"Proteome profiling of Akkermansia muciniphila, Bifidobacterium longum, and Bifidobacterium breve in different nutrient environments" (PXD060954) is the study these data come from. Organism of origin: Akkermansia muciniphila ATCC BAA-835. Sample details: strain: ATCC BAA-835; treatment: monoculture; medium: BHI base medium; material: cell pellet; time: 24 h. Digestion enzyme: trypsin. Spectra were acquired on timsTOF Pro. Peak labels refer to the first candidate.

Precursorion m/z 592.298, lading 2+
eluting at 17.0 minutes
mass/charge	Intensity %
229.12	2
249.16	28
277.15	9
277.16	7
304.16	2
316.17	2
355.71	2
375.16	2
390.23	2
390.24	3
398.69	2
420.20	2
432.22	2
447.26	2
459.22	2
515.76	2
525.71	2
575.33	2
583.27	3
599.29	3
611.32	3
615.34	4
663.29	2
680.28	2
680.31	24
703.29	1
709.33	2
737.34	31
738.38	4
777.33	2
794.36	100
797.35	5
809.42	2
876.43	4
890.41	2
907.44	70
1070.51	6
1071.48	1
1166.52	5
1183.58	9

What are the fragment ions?
420.20: y3 +NMR; 583.27: y4 +Y; 680.31: y5 +P; 737.34: y6 +G; 794.36: y7 +G; 907.44: y8 +L; 1070.51: y9 +Y; 277.16: b2 +LY; 390.23: b3 +L; 447.26: b4 +G; 663.29: y5-NH3; 777.33: y7-NH3; 890.41: y8-NH3; 249.16: a2; 1183.58: prec; 375.16: int PYN

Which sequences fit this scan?
LYLGGPYNMR [very strong]

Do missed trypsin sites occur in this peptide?
Zero missed sites.